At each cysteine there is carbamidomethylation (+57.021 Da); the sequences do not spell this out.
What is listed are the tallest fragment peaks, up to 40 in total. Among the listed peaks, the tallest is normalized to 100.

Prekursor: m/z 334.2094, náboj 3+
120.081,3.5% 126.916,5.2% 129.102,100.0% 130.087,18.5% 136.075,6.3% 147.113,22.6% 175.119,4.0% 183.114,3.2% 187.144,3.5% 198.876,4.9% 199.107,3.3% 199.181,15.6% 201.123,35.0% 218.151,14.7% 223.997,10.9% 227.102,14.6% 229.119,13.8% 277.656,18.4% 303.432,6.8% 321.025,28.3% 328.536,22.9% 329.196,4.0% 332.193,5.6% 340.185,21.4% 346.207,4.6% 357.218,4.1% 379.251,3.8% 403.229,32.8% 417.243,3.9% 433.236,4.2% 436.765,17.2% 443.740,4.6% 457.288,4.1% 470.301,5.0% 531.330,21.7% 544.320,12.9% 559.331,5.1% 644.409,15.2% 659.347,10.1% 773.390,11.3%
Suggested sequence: KDLLKANAK
Estimated confidence: 99%
Elemental formula: C44H81N13O13
Explained intensity: 67%
Backbone bonds with an ion: 8 of 8
Protein's organism: Stylophora pistillata
Measured neutral mass: 999.606 Da
Stretches of unproven order: none
Peak assignments: 147.11 is y1, 218.15 is y2, 332.19 is y3, 403.23 is y4, 531.33 is y5, 644.41 is y6, 379.25 is y7^2, 436.77 is y8^2, 357.22 is b3, 470.30 is b4, 129.10 is y1-H2O, 130.09 is y1-NH3, 201.12 is y2-NH3, 227.10 is b2-NH3, 340.19 is b3-NH3, 328.54 is precursor-NH3^3, 229.12 is int(DL)

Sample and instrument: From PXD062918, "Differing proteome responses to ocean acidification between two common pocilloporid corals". Sample source (organism): Stylophora pistillata. The study asks how two pocilloporid corals, Stylophora pistillata and Pocillopora damicornis, adjust their proteomes to ocean acidification. Colonies were kept for about two months in seawater at control (~480 ppm), moderate (~940 ppm) or high (~2800 ppm) pCO2, and whole-body tissue was analysed by label-free quantitative proteomics with three or more replicates per species and treatment. Protease used: trypsin. Fragmented using HCD.